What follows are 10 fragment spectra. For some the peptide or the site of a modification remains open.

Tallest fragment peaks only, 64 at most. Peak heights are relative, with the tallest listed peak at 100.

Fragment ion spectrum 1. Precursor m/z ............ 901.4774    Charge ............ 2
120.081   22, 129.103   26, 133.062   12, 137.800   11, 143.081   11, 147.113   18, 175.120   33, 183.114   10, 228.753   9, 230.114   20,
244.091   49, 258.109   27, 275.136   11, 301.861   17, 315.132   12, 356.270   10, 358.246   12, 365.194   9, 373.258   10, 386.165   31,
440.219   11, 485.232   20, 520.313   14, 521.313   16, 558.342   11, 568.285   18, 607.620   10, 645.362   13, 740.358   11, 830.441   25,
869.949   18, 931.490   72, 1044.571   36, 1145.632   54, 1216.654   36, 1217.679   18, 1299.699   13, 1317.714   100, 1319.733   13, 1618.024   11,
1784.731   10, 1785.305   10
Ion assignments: 175.120 -> y1, 373.258 -> y3, 558.342 -> y5, 645.362 -> y6, 830.441 -> y8, 931.490 -> y9, 1044.571 -> y10, 1145.632 -> y11, 1216.654 -> y12, 1317.714 -> y13, 143.081 -> b2, 258.109 -> b3, 386.165 -> b4, 485.232 -> b5, 1299.699 -> y13-H2O, 740.358 -> b8-H2O, 230.114 -> a3, 244.091 -> DQ internal, 315.132 -> ADQ internal
Call: AADQVTATITNASGQVVR, 99%
Precursor error: +4.0 ppm
Stretches of unproven order: N11-A12, G14-Q15

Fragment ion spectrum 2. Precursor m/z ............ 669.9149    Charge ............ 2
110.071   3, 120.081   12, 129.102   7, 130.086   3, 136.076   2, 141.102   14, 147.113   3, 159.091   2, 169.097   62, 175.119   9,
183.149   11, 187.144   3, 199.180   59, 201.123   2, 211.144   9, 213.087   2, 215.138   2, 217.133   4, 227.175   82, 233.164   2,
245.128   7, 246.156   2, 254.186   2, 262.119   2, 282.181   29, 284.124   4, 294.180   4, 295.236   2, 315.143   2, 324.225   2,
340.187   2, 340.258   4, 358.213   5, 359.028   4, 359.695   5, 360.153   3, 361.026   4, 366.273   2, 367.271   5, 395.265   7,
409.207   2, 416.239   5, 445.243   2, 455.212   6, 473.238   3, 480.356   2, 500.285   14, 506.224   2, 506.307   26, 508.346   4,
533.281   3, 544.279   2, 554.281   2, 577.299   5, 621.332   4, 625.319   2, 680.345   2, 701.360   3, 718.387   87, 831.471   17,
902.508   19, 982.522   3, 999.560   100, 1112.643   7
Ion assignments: 175.119 -> y1, 246.156 -> y2, 506.307 -> y4, 621.332 -> y5, 718.387 -> y6, 359.695 -> y6++, 831.471 -> y7, 416.239 -> y7++, 902.508 -> y8, 999.560 -> y9, 500.285 -> y9++, 1112.643 -> y10, 227.175 -> b2, 340.258 -> b3, 508.346 -> b5, 701.360 -> y6-NH3, 199.180 -> a2, 480.356 -> a5, 141.102 -> PA-CO internal, 169.097 -> PA internal, 183.149 -> LP-CO internal, 211.144 -> LP internal, 213.087 -> PD internal, 282.181 -> LPA internal, 324.225 -> LLP internal, 360.153 -> PDF internal, 395.265 -> LLPA internal, 473.238 -> LPDF internal, 544.279 -> PDFLA internal, 120.081 -> imm F
Call: LLLPALPDFLAR, 70%; alternatively LLLPALPDFIAR, 30%
These differ only by I and L, which have the same mass.

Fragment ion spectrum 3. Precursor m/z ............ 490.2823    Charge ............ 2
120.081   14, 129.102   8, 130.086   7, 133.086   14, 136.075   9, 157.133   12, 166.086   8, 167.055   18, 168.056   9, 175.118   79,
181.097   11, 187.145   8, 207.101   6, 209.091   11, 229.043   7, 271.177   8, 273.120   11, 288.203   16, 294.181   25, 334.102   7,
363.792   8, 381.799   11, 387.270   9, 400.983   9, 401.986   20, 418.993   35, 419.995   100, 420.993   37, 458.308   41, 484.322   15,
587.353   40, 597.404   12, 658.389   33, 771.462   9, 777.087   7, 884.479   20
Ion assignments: 175.118 -> y1, 288.203 -> y2, 387.270 -> y3, 458.308 -> y4, 587.353 -> y5, 294.181 -> y5++, 658.389 -> y6, 771.462 -> y7, 209.091 -> b2, 271.177 -> y2-NH3, 181.097 -> a2
Call: (pyro)-QPLAEAVLR, 99%
Precursor error: +0.2 ppm
Stretches of unproven order: Q1-P2

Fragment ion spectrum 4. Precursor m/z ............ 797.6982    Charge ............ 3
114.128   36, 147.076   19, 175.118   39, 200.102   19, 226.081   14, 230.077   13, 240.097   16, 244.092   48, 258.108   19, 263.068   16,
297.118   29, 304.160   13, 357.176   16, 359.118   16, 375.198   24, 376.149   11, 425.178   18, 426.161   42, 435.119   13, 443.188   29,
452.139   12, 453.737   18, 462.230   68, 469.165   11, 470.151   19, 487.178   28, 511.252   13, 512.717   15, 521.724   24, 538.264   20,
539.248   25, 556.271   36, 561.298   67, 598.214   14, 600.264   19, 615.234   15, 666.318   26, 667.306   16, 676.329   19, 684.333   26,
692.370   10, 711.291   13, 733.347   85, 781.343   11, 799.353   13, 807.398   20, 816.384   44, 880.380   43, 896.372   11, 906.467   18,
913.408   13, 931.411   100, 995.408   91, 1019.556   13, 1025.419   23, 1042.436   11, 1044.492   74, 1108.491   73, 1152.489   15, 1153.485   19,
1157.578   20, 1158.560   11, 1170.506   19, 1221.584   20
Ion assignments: 175.118 -> y1, 304.160 -> y2, 375.198 -> y3, 462.230 -> y4, 561.298 -> y5, 676.329 -> y6, 733.347 -> y7, 880.380 -> y8, 995.408 -> y9, 1108.491 -> y10, 1221.584 -> y11, 200.102 -> b2, 443.188 -> b4, 556.271 -> b5, 684.333 -> b6, 799.353 -> b7, 913.408 -> b8, 1042.436 -> b9, 1170.506 -> b10, 816.384 -> y8-CH4SO, 931.411 -> y9-CH4SO, 1044.492 -> y10-CH4SO, 1157.578 -> y11-CH4SO, 297.118 -> b3-NH3, 425.178 -> b4-H2O, 426.161 -> b4-NH3, 538.264 -> b5-H2O, 539.248 -> b5-NH3, 666.318 -> b6-H2O, 667.306 -> b6-NH3, 781.343 -> b7-H2O, 896.372 -> b8-NH3, 1025.419 -> b9-NH3, 1152.489 -> b10-H2O, 1153.485 -> b10-NH3, 226.081 -> NE-H2O internal, 230.077 -> DN internal, 240.097 -> EQ-H2O internal, 244.092 -> NE internal, 258.108 -> EQ internal, 263.068 -> DM(ox) internal, 357.176 -> NEI internal, 359.118 -> DNE internal, 435.119 -> DM(ox)GD internal, 487.178 -> QDNE internal
Call: QANEIQDNEQILDM(ox)GDVSAER, 99%
Precursor error: +3.0 ppm
Stretches of unproven order: Q1-A2, N3-E4

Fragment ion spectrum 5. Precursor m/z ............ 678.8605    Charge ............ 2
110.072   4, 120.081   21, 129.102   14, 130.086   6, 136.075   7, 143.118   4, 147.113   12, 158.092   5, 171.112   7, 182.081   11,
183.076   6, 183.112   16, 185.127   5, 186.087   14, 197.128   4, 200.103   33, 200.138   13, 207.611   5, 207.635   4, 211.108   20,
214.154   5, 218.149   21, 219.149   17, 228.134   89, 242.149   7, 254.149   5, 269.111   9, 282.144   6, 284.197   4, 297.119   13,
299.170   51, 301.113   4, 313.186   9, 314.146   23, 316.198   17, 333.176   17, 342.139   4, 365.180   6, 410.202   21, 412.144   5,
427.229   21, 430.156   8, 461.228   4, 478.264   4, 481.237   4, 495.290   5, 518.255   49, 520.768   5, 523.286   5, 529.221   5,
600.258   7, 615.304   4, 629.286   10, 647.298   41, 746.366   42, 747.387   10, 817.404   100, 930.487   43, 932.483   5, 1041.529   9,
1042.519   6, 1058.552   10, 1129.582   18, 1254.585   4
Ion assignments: 147.113 -> y1, 218.149 -> y2, 333.176 -> y3, 518.255 -> y5, 647.298 -> y6, 746.366 -> y7, 817.404 -> y8, 930.487 -> y9, 1058.552 -> y10, 1129.582 -> y11, 228.134 -> b2, 299.170 -> b3, 427.229 -> b4, 129.102 -> y1-H2O, 130.086 -> y1-NH3, 629.286 -> y6-H2O, 520.768 -> y10-H2O++, 211.108 -> b2-NH3, 282.144 -> b3-NH3, 410.202 -> b4-NH3, 523.286 -> b5-NH3, 200.138 -> a2, 143.118 -> AV-CO internal, 158.092 -> NA-CO internal, 171.112 -> AV internal, 185.127 -> IA internal, 186.087 -> NA internal, 200.103 -> AQ internal, 214.154 -> QI-CO internal, 242.149 -> QI internal, 284.197 -> IAV internal, 301.113 -> GQD internal, 313.186 -> AQI internal, 314.146 -> NAQ internal, 430.156 -> EGQD internal
Call: LNAQIAVEGQDAK, 99%
Precursor error: +1.4 ppm
Stretches of unproven order: L1-N2, G9-Q10

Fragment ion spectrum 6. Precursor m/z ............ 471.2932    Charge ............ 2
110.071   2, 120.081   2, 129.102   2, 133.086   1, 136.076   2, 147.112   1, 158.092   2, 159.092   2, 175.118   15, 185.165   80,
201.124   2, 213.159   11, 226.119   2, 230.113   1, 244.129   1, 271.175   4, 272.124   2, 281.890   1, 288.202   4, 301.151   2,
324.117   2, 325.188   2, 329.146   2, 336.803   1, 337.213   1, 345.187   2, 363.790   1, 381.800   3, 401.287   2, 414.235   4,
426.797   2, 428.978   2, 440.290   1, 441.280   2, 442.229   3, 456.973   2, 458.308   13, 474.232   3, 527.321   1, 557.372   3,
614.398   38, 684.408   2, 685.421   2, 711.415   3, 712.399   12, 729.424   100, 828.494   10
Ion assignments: 175.118 -> y1, 288.202 -> y2, 401.287 -> y3, 458.308 -> y4, 557.372 -> y5, 614.398 -> y6, 729.424 -> y7, 828.494 -> y8, 213.159 -> b2, 158.092 -> y1-NH3, 271.175 -> y2-NH3, 441.280 -> y4-NH3, 711.415 -> y7-H2O, 712.399 -> y7-NH3, 185.165 -> a2, 272.124 -> VDG internal, 329.146 -> DGVG internal
Call: LVDGVGILR, 99%
Precursor error: +1.4 ppm
Stretches of unproven order: none

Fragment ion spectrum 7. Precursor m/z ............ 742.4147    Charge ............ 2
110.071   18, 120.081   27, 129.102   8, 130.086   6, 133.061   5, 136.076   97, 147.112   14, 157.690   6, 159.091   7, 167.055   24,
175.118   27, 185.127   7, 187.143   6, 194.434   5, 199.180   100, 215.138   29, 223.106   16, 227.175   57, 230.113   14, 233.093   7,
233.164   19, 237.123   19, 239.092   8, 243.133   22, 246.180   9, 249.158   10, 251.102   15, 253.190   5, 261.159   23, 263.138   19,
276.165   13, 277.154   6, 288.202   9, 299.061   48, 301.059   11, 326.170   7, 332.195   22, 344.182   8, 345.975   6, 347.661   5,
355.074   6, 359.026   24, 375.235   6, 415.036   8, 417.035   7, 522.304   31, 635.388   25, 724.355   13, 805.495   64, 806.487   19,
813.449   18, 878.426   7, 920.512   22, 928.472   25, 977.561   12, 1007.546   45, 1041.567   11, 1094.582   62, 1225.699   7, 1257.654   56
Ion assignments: 175.118 -> y1, 276.165 -> y2, 375.235 -> y3, 522.304 -> y4, 635.388 -> y5, 805.495 -> y7, 920.512 -> y8, 1007.546 -> y9, 1094.582 -> y10, 1257.654 -> y11, 227.175 -> b2, 199.180 -> a2, 223.106 -> YS-CO internal, 233.093 -> YS-H2O internal, 233.164 -> IF-CO internal, 249.158 -> LY-CO internal, 251.102 -> YS internal, 261.159 -> IF internal, 277.154 -> LY internal, 120.081 -> imm F, 136.076 -> imm Y
Call: LLYSSDGLIFVTR, 99%
Precursor error: +4.5 ppm
Stretches of unproven order: G7-L8

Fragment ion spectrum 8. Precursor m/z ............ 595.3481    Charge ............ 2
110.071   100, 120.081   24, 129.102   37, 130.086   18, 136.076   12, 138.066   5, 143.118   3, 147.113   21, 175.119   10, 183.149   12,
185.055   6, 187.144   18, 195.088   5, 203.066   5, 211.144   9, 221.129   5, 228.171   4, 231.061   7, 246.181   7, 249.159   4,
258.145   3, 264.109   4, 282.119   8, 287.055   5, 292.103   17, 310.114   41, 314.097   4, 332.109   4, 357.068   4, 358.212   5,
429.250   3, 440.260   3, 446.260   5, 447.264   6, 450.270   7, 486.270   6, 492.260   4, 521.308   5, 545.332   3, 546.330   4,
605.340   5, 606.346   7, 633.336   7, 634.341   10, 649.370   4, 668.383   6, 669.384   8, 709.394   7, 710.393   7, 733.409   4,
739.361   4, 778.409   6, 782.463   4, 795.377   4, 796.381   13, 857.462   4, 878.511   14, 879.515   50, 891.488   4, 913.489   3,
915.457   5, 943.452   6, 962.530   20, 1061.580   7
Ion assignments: 175.119 -> y1, 649.370 -> y5, 778.409 -> y6, 891.488 -> y7, 962.530 -> y8, 228.171 -> b2, 211.144 -> b2-NH3, 120.081 -> imm F
Call: KVALELFVDR, 90%
Precursor error: -4.2 ppm
Stretches of unproven order: K1-V2, L6-D9

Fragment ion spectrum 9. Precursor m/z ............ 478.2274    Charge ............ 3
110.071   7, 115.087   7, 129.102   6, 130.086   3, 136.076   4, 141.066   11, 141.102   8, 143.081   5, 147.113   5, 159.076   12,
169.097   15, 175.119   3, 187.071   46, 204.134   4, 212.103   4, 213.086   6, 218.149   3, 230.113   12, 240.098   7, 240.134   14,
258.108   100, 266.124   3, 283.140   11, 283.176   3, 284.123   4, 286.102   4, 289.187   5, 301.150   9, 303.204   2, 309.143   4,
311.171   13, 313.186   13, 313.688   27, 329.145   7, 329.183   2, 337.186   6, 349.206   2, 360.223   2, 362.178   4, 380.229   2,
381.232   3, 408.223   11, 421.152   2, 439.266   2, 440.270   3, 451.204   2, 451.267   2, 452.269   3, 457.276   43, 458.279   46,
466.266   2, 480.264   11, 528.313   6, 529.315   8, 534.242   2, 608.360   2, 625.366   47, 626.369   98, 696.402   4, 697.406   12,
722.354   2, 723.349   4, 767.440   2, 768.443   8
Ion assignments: 147.113 -> y1, 204.134 -> y2, 303.204 -> y3, 466.266 -> y4, 723.349 -> y6, 362.178 -> y6++, 266.124 -> b2, 451.204 -> b4, 129.102 -> y1-H2O, 130.086 -> y1-NH3, 534.242 -> b5-H2O, 110.071 -> imm H, 136.076 -> imm Y
Call: HQQGTTGPC(cam)YVGK, 90%
Precursor error: +2.7 ppm
Stretches of unproven order: H1-Q2, Q3-G4, T5-G7, P8-C9

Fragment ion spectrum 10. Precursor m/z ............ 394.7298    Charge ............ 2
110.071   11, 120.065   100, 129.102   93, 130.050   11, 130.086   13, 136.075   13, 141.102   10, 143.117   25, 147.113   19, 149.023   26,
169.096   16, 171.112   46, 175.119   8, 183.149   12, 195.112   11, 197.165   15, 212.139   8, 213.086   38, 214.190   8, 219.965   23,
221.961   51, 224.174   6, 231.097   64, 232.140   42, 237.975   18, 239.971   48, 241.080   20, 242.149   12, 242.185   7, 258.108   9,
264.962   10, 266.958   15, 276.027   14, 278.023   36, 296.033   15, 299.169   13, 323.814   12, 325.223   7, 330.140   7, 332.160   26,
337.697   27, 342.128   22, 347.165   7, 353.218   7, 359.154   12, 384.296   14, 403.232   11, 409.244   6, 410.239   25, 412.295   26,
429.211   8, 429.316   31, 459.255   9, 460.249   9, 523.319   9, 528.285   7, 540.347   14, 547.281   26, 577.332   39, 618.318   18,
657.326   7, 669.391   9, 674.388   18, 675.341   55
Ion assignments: 120.065 -> y1, 547.281 -> y5, 242.185 -> b2, 412.295 -> b4, 540.347 -> b5, 669.391 -> b6, 231.097 -> y2-H2O, 359.154 -> y3-H2O, 224.174 -> b2-H2O, 523.319 -> b5-NH3, 214.190 -> a2, 384.296 -> a4, 299.169 -> GLQ internal
Call: KLGLQET, 95%
Precursor error: +1.4 ppm
Stretches of unproven order: K1-L2, G3-L4

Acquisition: The digest was prepared with trypsin. MS2 spectra: HCD, acquired on Q Exactive.